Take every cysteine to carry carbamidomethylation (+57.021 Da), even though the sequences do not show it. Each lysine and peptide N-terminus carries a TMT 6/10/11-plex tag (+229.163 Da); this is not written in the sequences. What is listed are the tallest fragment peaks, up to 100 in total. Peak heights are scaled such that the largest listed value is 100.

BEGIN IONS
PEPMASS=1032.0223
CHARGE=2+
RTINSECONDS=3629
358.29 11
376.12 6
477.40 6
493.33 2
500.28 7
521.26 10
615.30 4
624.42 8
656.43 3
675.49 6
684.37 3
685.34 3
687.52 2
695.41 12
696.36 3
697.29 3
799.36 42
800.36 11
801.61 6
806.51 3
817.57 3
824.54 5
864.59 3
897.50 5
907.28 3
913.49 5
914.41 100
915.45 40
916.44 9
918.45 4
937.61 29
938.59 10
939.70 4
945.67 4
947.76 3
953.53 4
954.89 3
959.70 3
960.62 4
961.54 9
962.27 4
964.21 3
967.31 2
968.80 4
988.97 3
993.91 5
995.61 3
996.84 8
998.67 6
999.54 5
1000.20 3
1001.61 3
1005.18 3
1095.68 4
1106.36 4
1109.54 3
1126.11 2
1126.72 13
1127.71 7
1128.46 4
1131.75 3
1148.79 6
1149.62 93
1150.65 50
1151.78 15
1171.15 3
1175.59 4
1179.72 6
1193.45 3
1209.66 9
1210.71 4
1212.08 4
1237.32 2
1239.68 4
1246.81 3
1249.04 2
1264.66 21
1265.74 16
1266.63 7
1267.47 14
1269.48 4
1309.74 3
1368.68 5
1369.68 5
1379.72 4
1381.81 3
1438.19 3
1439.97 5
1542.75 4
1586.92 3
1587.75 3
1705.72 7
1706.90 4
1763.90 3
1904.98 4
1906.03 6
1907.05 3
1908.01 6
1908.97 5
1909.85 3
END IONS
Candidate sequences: {"QYYDDPDLEAFTK": "99%"}
Elemental formula: C89[13C]8H141N17[15N]2O30
Theoretical neutral mass: 2062.0301 Da
Error: -0.0 ppm
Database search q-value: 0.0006
Protein's organism: Pelagomonas calceolata
Peaks accounted for:
477.40 y2
624.42 y3
695.41 y4
824.54 y5
937.61 y6
1149.62 y8
1264.66 y9
1379.72 y10
1542.75 y11
1705.72 y12
521.26 b2
684.37 b3
799.36 b4
914.41 b5
1239.68 b8
1368.68 b9
806.51 y5-H2O
897.50 b5-NH3
1109.54 b7-NH3
493.33 a2
656.43 a3
358.29 b1 or y1-H2O
696.36 y4 M+1
800.36 b4 M+1
915.45 b5 M+1
938.59 y6 M+1
1150.65 y8 M+1
1265.74 y9 M+1
1369.68 b9 M+1
1706.90 y12 M+1

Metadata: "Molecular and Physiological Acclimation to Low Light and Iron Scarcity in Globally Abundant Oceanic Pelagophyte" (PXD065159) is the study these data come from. The material is from Pelagomonas calceolata. Recorded for this sample: strain: CCMP1756; material: cells; medium: Aquil synthetic seawater; mixed conditions: iron replete, deplete and resupply at high and low light, day and night, plus pooled reference; fraction: 4. The protease used was trypsin. The mass spectrometer used was LTQ Orbitrap Velos, with CID as the fragmentation method. Fragment tolerance: 0.5 m/z.